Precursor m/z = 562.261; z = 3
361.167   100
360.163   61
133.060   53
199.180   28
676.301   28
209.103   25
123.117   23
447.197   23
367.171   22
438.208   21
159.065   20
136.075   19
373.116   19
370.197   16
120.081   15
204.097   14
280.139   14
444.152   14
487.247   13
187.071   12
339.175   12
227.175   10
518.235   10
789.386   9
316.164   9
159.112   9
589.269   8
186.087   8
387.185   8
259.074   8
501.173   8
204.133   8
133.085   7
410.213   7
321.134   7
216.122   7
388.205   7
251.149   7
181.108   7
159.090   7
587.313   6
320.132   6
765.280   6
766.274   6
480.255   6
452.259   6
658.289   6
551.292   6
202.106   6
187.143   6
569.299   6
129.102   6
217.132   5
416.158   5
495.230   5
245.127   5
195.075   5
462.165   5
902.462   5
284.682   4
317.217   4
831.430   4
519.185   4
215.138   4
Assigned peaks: y4 = 447.197 | y5 = 518.235 | y6 = 589.269 | y7 = 676.301 | y8 = 789.386 | y9 = 902.462 | b4 = 462.165 | b5 = 519.185 | y7-18 = 658.289 | b2-18 = 259.074 | b3-18 = 373.116 | b4-18 = 444.152 | b5-18 = 501.173 | b7-18 = 765.280 | b7-17 = 766.274 | internal AAH = 280.139 | internal SAAH = 367.171 | imm Y = 136.075
Putative peptide: EM[Oxidation]NAGYTLISAAHAGY
Conf.: 0.99
Alternative assignments: none found
Modifications: oxidation on M2
Chemical formula: C73H109N19O25S
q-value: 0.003
Residues the ladder does not order: E1-A4, Y6-T7, H13-Y16

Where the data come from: The digesting enzyme was trypsin. The peptide ions were fragmented by HCD.